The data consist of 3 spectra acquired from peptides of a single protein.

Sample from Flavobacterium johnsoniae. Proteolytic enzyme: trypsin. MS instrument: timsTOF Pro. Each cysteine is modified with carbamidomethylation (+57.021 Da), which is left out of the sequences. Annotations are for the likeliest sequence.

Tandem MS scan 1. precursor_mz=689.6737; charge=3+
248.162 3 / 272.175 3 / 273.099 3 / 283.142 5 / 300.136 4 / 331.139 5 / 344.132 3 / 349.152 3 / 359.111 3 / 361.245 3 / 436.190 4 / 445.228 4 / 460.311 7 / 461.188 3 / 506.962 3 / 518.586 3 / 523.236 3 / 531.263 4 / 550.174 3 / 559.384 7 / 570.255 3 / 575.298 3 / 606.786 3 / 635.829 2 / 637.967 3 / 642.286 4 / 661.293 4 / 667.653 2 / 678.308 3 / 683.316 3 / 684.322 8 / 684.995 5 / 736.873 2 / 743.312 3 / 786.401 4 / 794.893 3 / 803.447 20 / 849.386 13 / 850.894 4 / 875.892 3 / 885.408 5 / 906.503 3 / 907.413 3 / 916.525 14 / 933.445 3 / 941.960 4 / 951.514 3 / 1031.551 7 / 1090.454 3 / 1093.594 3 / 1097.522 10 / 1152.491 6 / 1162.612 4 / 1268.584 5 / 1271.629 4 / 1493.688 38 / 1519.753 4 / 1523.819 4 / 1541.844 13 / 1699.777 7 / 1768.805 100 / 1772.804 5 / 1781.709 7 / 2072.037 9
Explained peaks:
- y2, 248.162
- y3, 361.245
- y4, 460.311
- y5, 559.384
- y7, 803.447
- y8, 916.525
- y9, 1031.551
- b3, 349.152
- b6, 678.308
- b8, 907.413
- y11-NH3, 1271.629
- y11-H2O^2, 635.829
- y14-NH3^2, 794.893
- b3-H2O, 331.139
- b5-H2O, 531.263
- b6-NH3, 661.293
Peptide call: NFSLSETQEDLDEVVITK
Confidence: 99%

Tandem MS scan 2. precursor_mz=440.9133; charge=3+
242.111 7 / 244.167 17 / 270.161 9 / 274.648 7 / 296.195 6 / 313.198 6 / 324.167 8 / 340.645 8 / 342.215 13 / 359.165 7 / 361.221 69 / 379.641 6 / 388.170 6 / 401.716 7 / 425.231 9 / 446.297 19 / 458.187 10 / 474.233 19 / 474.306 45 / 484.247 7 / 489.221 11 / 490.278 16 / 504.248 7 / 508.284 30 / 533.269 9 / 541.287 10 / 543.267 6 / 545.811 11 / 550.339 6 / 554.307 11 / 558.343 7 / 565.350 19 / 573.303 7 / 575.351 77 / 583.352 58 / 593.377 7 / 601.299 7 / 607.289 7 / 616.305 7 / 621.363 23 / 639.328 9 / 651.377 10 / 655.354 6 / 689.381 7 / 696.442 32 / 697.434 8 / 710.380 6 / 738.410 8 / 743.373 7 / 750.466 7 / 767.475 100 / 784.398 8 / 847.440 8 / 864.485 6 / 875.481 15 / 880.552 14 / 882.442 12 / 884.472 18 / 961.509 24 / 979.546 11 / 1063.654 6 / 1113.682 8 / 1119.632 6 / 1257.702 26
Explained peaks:
- y3, 361.221
- y4, 474.306
- y5, 575.351
- y6, 738.410
- y10^2, 554.307
- b3, 342.215
- b8, 847.440
- y9-H2O, 961.509
Peptide call: NVKPGSYTISVR
Confidence: 99%

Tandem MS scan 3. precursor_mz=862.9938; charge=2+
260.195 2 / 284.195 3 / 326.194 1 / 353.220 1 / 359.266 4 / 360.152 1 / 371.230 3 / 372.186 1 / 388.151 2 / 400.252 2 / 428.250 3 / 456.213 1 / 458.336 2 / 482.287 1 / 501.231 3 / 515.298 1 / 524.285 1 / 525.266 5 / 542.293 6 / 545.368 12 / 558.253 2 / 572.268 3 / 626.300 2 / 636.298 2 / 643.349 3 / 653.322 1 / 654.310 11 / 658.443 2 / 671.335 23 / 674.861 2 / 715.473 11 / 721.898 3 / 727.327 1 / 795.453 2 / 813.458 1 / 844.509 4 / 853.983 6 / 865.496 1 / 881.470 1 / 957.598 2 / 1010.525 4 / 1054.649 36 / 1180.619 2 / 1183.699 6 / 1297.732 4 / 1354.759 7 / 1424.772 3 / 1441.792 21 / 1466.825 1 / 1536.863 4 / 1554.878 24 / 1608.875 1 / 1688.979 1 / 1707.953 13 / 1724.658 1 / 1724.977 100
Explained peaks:
- y2, 260.195
- y3, 359.266
- y4, 458.336
- y5, 545.368
- y6, 658.443
- y7, 715.473
- y8, 844.509
- y9, 957.598
- y10, 1054.649
- y11, 1183.699
- y12, 1297.732
- y13, 1354.759
- y14, 1441.792
- y15, 1554.878
- y16^2, 813.458
- b3, 284.195
- b4, 371.230
- b5, 428.250
- b6, 542.293
- b7, 671.335
- b9, 881.470
- b10, 1010.525
- b12, 1180.619
- y14-NH3, 1424.772
- y15-H2O, 1536.863
- y16-NH3, 1608.875
- b4-H2O, 353.220
- b6-H2O, 524.285
- b6-NH3, 525.266
- b7-H2O, 653.322
- b7-NH3, 654.310
- a5, 400.252
- parent-H2O^2, 853.983
- parent, 1724.977
- internal LSGN, 372.186
Peptide call: VALSGNEPLEGISVVLK
Confidence: 99%

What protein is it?
Iron complex outermembrane recepter protein (SAMN05444388_104265, A0A1M5MQV2).

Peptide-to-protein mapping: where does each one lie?
VALSGNEPLEGISVVLK (33-49), NVKPGSYTISVR (67-78), NFSLSETQEDLDEVVITK (100-117).

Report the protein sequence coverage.
Sequence coverage is 6% (47 of 807 residues).